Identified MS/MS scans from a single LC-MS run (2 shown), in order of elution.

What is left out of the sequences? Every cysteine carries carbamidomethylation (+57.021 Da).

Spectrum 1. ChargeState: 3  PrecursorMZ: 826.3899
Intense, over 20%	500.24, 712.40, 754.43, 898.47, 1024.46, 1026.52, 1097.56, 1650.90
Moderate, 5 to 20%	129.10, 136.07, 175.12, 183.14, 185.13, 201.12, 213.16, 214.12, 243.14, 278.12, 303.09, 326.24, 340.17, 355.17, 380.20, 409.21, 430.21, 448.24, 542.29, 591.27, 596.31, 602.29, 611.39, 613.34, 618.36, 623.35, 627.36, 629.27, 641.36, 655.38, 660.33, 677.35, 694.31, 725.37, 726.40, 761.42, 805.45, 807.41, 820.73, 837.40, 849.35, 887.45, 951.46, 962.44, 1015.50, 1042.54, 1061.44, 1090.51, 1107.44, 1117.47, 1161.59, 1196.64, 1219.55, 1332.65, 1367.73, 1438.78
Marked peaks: 175.12 (y1 +R); 591.27 (y5); 849.35 (y7 +EE); 962.44 (y8 +L); 1090.51 (y9 +Q); 1219.55 (y10 +E); 380.20 (b6^2); 887.45 (b7 +Q); 629.27 (b5-17)
Ranked matches:
1. KM(ox)QQNIQELEEQLEEEESAR, strong, 90%
Modified residues: oxidation on M2; Explained intensity: 12%; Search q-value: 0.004

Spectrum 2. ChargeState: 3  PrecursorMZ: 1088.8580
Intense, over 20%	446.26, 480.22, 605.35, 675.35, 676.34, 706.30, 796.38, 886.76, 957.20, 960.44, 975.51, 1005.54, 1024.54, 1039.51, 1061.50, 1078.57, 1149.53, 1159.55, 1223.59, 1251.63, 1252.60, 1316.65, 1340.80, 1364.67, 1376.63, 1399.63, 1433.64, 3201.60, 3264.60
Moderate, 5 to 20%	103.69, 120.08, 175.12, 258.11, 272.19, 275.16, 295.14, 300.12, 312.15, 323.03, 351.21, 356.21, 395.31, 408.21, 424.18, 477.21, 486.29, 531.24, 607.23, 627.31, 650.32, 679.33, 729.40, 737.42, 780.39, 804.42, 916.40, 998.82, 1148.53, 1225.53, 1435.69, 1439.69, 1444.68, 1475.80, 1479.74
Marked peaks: 175.12 (y1 +R); 675.35 (y6); 975.51 (y9 +GKD); 1251.63 (y11 +FE); 1364.67 (y12 +L); 1479.74 (y13 +D); 1159.55 (y20^2); 1223.59 (y21^2 +K); 1439.69 (y25^2); 607.23 (b6); 706.30 (b7 +V); 120.08 (imm. F)
Ranked matches:
1. AAEDYGVIKTDM(ox)FQTVDLFEGKDMAAVQR, strong, 90%
Modified residues: oxidation on M12; Explained intensity: 19%; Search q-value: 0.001

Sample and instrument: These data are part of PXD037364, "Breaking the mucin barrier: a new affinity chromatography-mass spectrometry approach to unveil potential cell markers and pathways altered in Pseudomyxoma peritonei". Species in the dataset: Homo sapiens and Trypanosoma cruzi cruzi. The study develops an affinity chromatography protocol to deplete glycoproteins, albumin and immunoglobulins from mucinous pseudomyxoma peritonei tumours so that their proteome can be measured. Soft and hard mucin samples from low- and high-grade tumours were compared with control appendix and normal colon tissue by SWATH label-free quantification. Enzyme: trypsin. The instrument was TripleTOF 6600.